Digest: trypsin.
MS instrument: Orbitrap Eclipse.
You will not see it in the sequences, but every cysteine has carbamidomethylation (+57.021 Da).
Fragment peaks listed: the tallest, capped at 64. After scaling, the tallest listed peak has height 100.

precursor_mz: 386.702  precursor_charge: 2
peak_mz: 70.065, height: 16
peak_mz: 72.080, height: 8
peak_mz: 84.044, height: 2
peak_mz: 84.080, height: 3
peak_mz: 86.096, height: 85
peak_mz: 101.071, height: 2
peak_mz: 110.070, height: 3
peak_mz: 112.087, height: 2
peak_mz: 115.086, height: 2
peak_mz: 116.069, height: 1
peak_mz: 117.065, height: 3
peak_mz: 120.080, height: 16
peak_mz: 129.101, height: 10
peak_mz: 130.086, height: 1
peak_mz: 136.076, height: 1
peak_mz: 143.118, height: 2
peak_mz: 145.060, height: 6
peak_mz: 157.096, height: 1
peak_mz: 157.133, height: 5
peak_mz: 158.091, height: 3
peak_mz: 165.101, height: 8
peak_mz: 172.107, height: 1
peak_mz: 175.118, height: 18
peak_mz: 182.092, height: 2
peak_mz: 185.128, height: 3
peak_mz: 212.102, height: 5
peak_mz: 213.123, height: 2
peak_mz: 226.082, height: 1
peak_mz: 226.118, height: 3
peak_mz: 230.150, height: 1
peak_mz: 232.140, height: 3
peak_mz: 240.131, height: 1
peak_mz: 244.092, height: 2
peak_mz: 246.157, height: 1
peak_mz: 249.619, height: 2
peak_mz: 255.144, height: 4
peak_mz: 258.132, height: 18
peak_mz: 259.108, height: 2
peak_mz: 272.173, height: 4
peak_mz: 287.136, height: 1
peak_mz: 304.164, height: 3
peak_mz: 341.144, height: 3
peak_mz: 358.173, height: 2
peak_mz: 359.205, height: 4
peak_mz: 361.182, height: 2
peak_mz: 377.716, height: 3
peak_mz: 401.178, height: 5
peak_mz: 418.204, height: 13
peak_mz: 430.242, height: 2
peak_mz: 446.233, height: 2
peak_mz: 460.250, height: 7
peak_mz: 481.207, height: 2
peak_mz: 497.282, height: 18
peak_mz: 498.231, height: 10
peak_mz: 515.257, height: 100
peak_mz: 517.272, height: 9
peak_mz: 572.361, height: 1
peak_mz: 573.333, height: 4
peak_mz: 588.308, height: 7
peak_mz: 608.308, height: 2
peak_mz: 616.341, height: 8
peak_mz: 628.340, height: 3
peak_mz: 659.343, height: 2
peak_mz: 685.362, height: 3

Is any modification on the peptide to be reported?
The answer is no.

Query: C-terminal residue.
R = arginine.

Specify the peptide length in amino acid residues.
Number of residues: 7.

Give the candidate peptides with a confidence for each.
SGLPNER, probability 99%

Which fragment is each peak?
175.12 y1 | 304.16 y2 | 418.20 y3 | 515.26 y4 | 258.13 y4²⁺ | 628.34 y5 | 685.36 y6 | 145.06 b2 | 158.09 y1-NH3 | 287.14 y2-NH3 | 401.18 y3-NH3 | 498.23 y4-NH3 | 249.62 y4-NH3²⁺ | 240.13 b3-H2O | 117.07 a2 | 230.15 a3 | 212.10 internal PN | 226.08 internal NE-H2O | 244.09 internal NE | 341.14 internal PNE | 70.07 immonium P | 84.04 immonium E-H2O | 86.10 immonium L/I | 112.09 immonium R-NH3

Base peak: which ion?
m/z 515.257 = y4; the last 4 residues (PNER), charge 1+.

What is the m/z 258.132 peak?
It is y4²⁺ at m/z 258.132: the last 4 residues (PNER), charge 2+.